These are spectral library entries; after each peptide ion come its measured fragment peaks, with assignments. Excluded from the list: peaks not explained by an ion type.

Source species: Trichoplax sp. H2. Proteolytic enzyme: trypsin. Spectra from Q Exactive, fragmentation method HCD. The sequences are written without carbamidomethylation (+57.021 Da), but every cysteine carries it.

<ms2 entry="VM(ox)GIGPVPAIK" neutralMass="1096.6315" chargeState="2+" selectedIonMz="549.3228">
<mz_values>84.0813 86.0969 129.1022 130.0861 147.1128 183.1128 247.1087 268.1652 428.2859 527.3536 681.4316 851.5259</mz_values>
<intensity_values>88 999 93 57 115 179 62 67 109 124 47 70</intensity_values>
<ann>"imm(K-NH3)" "imm(L/I)" "y1-H2O" "y1-NH3" "y1" "b2-CH4SO" "b2" "internal IGP" "y4" "y5" "y7" "y9"</ann>
</ms2>
P(correct): 99%

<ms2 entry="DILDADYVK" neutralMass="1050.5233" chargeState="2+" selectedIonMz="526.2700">
<mz_values>84.0812 86.0968 88.0397 129.1022 130.0862 136.0754 147.1125 201.1231 229.1172 595.3066 710.3311 823.4238</mz_values>
<intensity_values>92 999 28 139 31 80 109 757 206 70 128 110</intensity_values>
<ann>"imm(K-NH3)" "imm(L/I)" "a1" "y1-H2O" "y1-NH3" "imm(Y)" "y1" "a2" "b2" "y5" "y6" "y7"</ann>
</ms2>
P(correct): 98%